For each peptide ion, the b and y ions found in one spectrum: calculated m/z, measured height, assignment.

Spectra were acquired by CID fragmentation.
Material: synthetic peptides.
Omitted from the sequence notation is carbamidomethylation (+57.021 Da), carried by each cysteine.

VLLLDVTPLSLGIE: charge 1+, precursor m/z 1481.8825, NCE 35
<peaks>
> 439.328:1 [b4]
> 518.282:2 [y5]
> 554.355:2 [b5]
> 631.366:1 [y6]
> 653.423:3 [b6]
> 728.419:72 [y7]
> 754.471:14 [b7]
> 829.467:29 [y8]
> 851.524:7 [b8]
> 928.535:6 [y9]
> 964.608:25 [b9]
> 1043.562:5 [y10]
> 1051.640:31 [b10]
> 1156.646:6 [y11]
> 1164.724:46 [b11]
> 1221.745:50 [b12]
> 1269.730:7 [y12]
> 1334.829:100 [b13]
> 1382.814:2 [y13]
</peaks>

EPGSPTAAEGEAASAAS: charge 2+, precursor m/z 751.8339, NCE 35
<peaks>
> 227.103:1 [b2]
> 248.124:8 [y3]
> 284.124:3 [b3]
> 335.156:35 [y4]
> 371.156:7 [b4]
> 406.193:18 [y5]
> 468.209:5 [b5]
> 477.230:22 [y6]
> 569.257:16 [b6]
> 606.273:28 [y7]
> 640.294:30 [b7]
> 711.331:47 [b8]
> 792.337:32 [y9]
> 840.373:45 [b9]
> 863.374:38 [y10]
> 897.395:7 [b10]
> 934.411:27 [y11]
> 1026.438:50 [b11]
> 1035.459:6 [y12]
> 1097.475:50 [b12]
> 1132.512:51 [y13]
> 1168.512:100 [b13]
> 1219.544:4 [y14]
> 1255.544:43 [b14]
> 1276.565:1 [y15]
> 1326.581:18 [b15]
> 1397.618:1 [b16]
</peaks>

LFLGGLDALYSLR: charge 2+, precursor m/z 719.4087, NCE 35
<peaks>
> 261.160:19 [b2]
> 288.203:4 [y2]
> 361.713:1 [y6++]
> 374.244:9 [b3]
> 375.235:31 [y3]
> 431.265:4 [b4]
> 475.769:1 [y8++]
> 488.287:10 [b5]
> 504.280:1 [y9++]
> 538.298:55 [y4]
> 589.332:54 [y11++]
> 601.371:19 [b6]
> 651.382:26 [y5]
> 722.420:18 [y6]
> 787.435:13 [b8]
> 837.446:74 [y7]
> 900.519:22 [b9]
> 950.531:22 [y8]
> 1007.552:36 [y9]
> 1063.582:16 [b10]
> 1064.573:100 [y10]
> 1150.614:3 [b11]
> 1177.658:55 [y11]
> 1263.698:3 [b12]
> 1324.726:1 [y12]
</peaks>

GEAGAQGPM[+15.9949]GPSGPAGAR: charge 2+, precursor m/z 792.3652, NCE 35
<peaks>
> 246.156:2 [y2]
> 258.108:2 [b3]
> 303.178:7 [y3]
> 315.130:2 [b4]
> 374.215:1 [y4]
> 385.201:1 [y9++]
> 386.167:5 [b5]
> 471.267:10 [y5]
> 507.245:3 [y11++]
> 514.226:12 [b6]
> 528.289:18 [y6]
> 535.756:8 [y12++]
> 571.247:6 [b7]
> 599.785:21 [y13++]
> 615.321:3 [y7]
> 635.304:8 [y14++]
> 663.815:15 [y15++]
> 668.300:2 [b8]
> 699.333:34 [y16++]
> 712.374:23 [y8]
> 763.854:1 [y17++]
> 769.395:41 [y9]
> 815.335:7 [b9]
> 872.357:7 [b10]
> 916.431:2 [y10]
> 969.409:1 [b11]
> 1013.483:45 [y11]
> 1056.442:8 [b12]
> 1070.505:100 [y12]
> 1113.463:4 [b13]
> 1198.563:15 [y13]
> 1210.516:1 [b14]
> 1269.600:1 [y14]
> 1281.553:9 [b15]
> 1326.622:1 [y15]
> 1338.574:2 [b16]
> 1397.659:1 [y16]
> 1409.611:7 [b17]
</peaks>

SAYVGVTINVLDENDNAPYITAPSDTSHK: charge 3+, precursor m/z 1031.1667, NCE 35
<peaks>
> 322.140:3 [b3]
> 371.204:1 [y3]
> 386.185:2 [y7++]
> 421.208:10 [b4]
> 478.230:4 [b5]
> 528.770:12 [y10++]
> 577.298:14 [b6]
> 587.278:2 [y5]
> 610.301:3 [y11++]
> 658.828:46 [y12++]
> 674.310:4 [y6]
> 678.346:3 [b7]
> 694.346:5 [y13++]
> 751.368:5 [y14++]
> 771.363:49 [y7]
> 791.430:3 [b8]
> 808.881:3 [y15++]
> 842.400:34 [y8]
> 865.903:3 [y16++]
> 905.473:6 [b9]
> 930.424:16 [y17++]
> 943.448:31 [y9]
> 987.937:22 [y18++]
> 1004.541:23 [b10]
> 1044.479:12 [y19++]
> 1056.532:11 [y10]
> 1094.014:5 [y20++]
> 1117.625:9 [b11]
> 1151.035:70 [y21++]
> 1207.577:41 [y22++]
> 1232.652:2 [b12]
> 1258.101:100 [y23++]
> 1307.635:14 [y24++]
> 1316.648:8 [y12]
> 1387.685:6 [y13]
> 1473.194:1 [b28++]
> 1475.738:2 [b14]
> 1501.728:5 [y14]
> 1590.765:1 [b15]
> 1616.755:1 [y15]
> 1704.807:9 [b16]
> 1775.845:20 [b17]
> 1859.841:1 [y17]
</peaks>

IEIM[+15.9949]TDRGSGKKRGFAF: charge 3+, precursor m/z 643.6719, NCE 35
<peaks>
> 237.123:1 [y2]
> 243.134:18 [b2]
> 299.161:1 [y5++]
> 356.218:3 [b3]
> 363.208:2 [y6++]
> 384.192:1 [y3]
> 427.256:2 [y7++]
> 438.218:1 [b7++]
> 441.213:1 [y4]
> 455.767:3 [y8++]
> 466.729:1 [b8++]
> 499.283:3 [y9++]
> 503.253:2 [b4]
> 510.245:1 [b9++]
> 538.756:2 [b10++]
> 597.314:6 [y5]
> 602.803:3 [b11++]
> 604.301:4 [b5]
> 605.844:33 [y11++]
> 663.357:6 [y12++]
> 666.851:2 [b12++]
> 713.881:24 [y13++]
> 719.328:8 [b6]
> 725.409:10 [y6]
> 744.901:3 [b13++]
> 773.412:2 [b14++]
> 787.399:40 [y14++]
> 843.941:100 [y15++]
> 846.946:5 [b15++]
> 853.504:2 [y7]
> 875.429:2 [b7]
> 882.465:12 [b16++]
> 908.462:40 [y16++]
> 910.526:3 [y8]
> 932.451:1 [b8]
> 997.558:1 [y9]
> 1019.483:1 [b9]
> 1054.579:1 [y10]
> 1076.504:1 [b10]
> 1204.599:1 [b11]
> 1210.680:1 [y11]
</peaks>

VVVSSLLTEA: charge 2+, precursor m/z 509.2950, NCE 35
<peaks>
> 199.144:28 [b2]
> 219.098:16 [y2]
> 298.213:19 [b3]
> 320.145:79 [y3]
> 385.245:13 [b4]
> 433.229:97 [y4]
> 472.277:36 [b5]
> 546.313:23 [y5]
> 585.361:76 [b6]
> 633.345:12 [y6]
> 698.445:100 [b7]
> 720.377:39 [y7]
> 799.492:49 [b8]
> 819.446:18 [y8]
> 928.535:32 [b9]
</peaks>

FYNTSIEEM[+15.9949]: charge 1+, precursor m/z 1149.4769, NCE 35
<peaks>
> 424.138:10 [y3]
> 425.182:7 [b3]
> 526.230:17 [b4]
> 537.222:32 [y4]
> 613.262:11 [b5]
> 624.255:25 [y5]
> 725.302:33 [y6]
> 726.346:43 [b6]
> 839.345:44 [y7]
> 855.388:53 [b7]
> 984.431:100 [b8]
> 1002.408:4 [y8]
</peaks>

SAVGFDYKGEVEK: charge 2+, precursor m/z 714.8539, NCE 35
<peaks>
> 258.145:7 [b3]
> 276.155:4 [y2]
> 315.166:3 [b4]
> 345.195:1 [y6++]
> 375.224:9 [y3]
> 426.727:2 [y7++]
> 462.235:3 [b5]
> 463.224:1 [b9++]
> 484.240:2 [y8++]
> 504.266:3 [y4]
> 557.774:11 [y9++]
> 561.288:24 [y5]
> 577.262:10 [b6]
> 577.280:10 [b11++]
> 586.285:73 [y10++]
> 635.819:100 [y11++]
> 641.801:2 [b12++]
> 671.338:7 [y12++]
> 689.383:13 [y6]
> 740.325:5 [b7]
> 852.446:29 [y7]
> 868.420:3 [b8]
> 925.441:2 [b9]
> 967.473:35 [y8]
> 1054.484:15 [b10]
> 1114.542:15 [y9]
> 1153.552:18 [b11]
> 1171.563:34 [y10]
> 1270.631:5 [y11]
> 1282.595:13 [b12]
</peaks>

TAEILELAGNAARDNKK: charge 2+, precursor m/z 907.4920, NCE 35
<peaks>
> 302.135:8 [b3]
> 389.251:10 [y3]
> 415.219:7 [b4]
> 487.262:5 [y9++]
> 504.278:7 [y4]
> 528.303:11 [b5]
> 579.323:21 [y11++]
> 657.345:21 [b6]
> 660.379:11 [y5]
> 700.386:15 [y13++]
> 713.370:7 [b14++]
> 731.416:11 [y6]
> 756.928:24 [y14++]
> 770.392:29 [b15++]
> 770.429:29 [b7]
> 802.453:19 [y7]
> 821.450:22 [y15++]
> 834.439:46 [b16++]
> 841.467:23 [b8]
> 856.968:9 [y16++]
> 898.488:100 [b9]
> 916.496:13 [y8]
> 973.517:71 [y9]
> 1012.531:6 [b10]
> 1044.554:58 [y10]
> 1083.568:14 [b11]
> 1154.605:6 [b12]
> 1157.639:41 [y11]
> 1286.681:28 [y12]
> 1310.706:17 [b13]
> 1399.765:17 [y13]
> 1425.733:48 [b14]
> 1512.849:2 [y14]
> 1539.776:13 [b15]
> 1667.871:13 [b16]
</peaks>

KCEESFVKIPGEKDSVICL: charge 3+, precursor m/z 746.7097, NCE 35
<peaks>
> 274.113:10 [b4++]
> 289.133:1 [b2]
> 292.133:18 [y2]
> 391.163:1 [b6++]
> 405.217:4 [y3]
> 418.175:1 [b3]
> 440.697:1 [b7++]
> 482.244:1 [y8++]
> 504.745:4 [b8++]
> 547.218:15 [b4]
> 559.282:23 [y10++]
> 561.287:58 [b9++]
> 591.317:1 [y5]
> 609.813:5 [b10++]
> 615.824:18 [y11++]
> 634.250:4 [b5]
> 638.324:3 [b11++]
> 679.871:4 [y12++]
> 702.845:34 [b12++]
> 706.344:2 [y6]
> 729.405:10 [y13++]
> 766.893:4 [b13++]
> 781.319:6 [b6]
> 802.939:1 [y14++]
> 824.406:6 [b14++]
> 834.439:4 [y7]
> 846.455:3 [y15++]
> 867.922:2 [b15++]
> 880.387:34 [b7]
> 910.977:5 [y16++]
> 917.456:27 [b16++]
> 963.482:2 [y8]
> 973.998:100 [b17++]
> 975.498:43 [y17++]
> 1008.482:27 [b8]
> 1020.503:5 [y9]
> 1054.014:6 [b18++]
> 1055.513:57 [y18++]
> 1117.556:92 [y10]
> 1121.566:16 [b9]
> 1218.619:1 [b10]
> 1230.640:6 [y11]
> 1275.640:1 [b11]
> 1358.735:1 [y12]
> 1404.683:1 [b12]
> 1457.803:1 [y13]
> 1820.946:1 [y16]
</peaks>

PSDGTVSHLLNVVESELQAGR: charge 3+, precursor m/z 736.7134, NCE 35
<peaks>
> 232.140:5 [y2]
> 300.119:3 [b3]
> 303.178:12 [y3]
> 337.185:1 [y6++]
> 357.140:1 [b4]
> 380.701:1 [y7++]
> 391.177:3 [b8++]
> 431.236:23 [y4]
> 445.222:1 [y8++]
> 447.719:6 [b9++]
> 458.188:1 [b5]
> 504.261:7 [b10++]
> 544.291:48 [y10++]
> 544.320:48 [y5]
> 557.257:3 [b6]
> 561.283:37 [b11++]
> 610.817:84 [b12++]
> 644.289:1 [b7]
> 657.854:2 [y12++]
> 660.351:32 [b13++]
> 673.363:21 [y6]
> 714.396:3 [y13++]
> 724.873:51 [b14++]
> 760.395:51 [y7]
> 768.389:12 [b15++]
> 781.348:4 [b8]
> 826.442:6 [y15++]
> 832.910:39 [b16++]
> 875.976:5 [y16++]
> 889.437:100 [y8]
> 889.452:100 [b17++]
> 894.432:5 [b9]
> 926.500:1 [y17++]
> 953.481:32 [b18++]
> 955.010:9 [y18++]
> 988.506:64 [y9]
> 989.000:64 [b19++]
> 1007.516:10 [b10]
> 1012.524:12 [y19++]
> 1017.511:7 [b20++]
> 1056.040:8 [y20++]
> 1087.574:5 [y10]
> 1121.559:5 [b11]
> 1201.617:7 [y11]
> 1220.627:9 [b12]
> 1314.701:2 [y12]
> 1319.695:5 [b13]
> 1427.785:1 [y13]
> 1448.738:1 [b14]
> 1535.770:1 [b15]
> 1664.813:1 [b16]
</peaks>

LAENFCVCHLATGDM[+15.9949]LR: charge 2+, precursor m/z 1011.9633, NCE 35
<peaks>
> 288.203:2 [y2]
> 314.171:1 [b3]
> 428.214:2 [b4]
> 435.238:17 [y3]
> 515.261:1 [y9++]
> 550.265:5 [y4]
> 566.239:1 [b9++]
> 575.282:5 [b5]
> 595.276:3 [y10++]
> 607.287:22 [y5]
> 622.781:1 [b10++]
> 658.300:1 [b11++]
> 708.334:22 [y6]
> 735.313:5 [b6]
> 737.334:2 [b13++]
> 779.372:45 [y7]
> 798.360:12 [y13++]
> 834.381:6 [b7]
> 855.381:30 [y14++]
> 868.365:7 [b15++]
> 892.456:32 [y8]
> 919.903:9 [y15++]
> 924.908:1 [b16++]
> 955.421:5 [y16++]
> 994.412:100 [b8]
> 1029.515:20 [y9]
> 1131.471:29 [b9]
> 1189.545:49 [y10]
> 1244.555:44 [b10]
> 1288.614:19 [y11]
> 1315.592:32 [b11]
> 1416.640:13 [b12]
> 1448.644:16 [y12]
> 1473.661:3 [b13]
> 1588.688:18 [b14]
> 1595.713:1 [y13]
> 1709.756:1 [y14]
> 1735.724:3 [b15]
> 1848.808:7 [b16]
</peaks>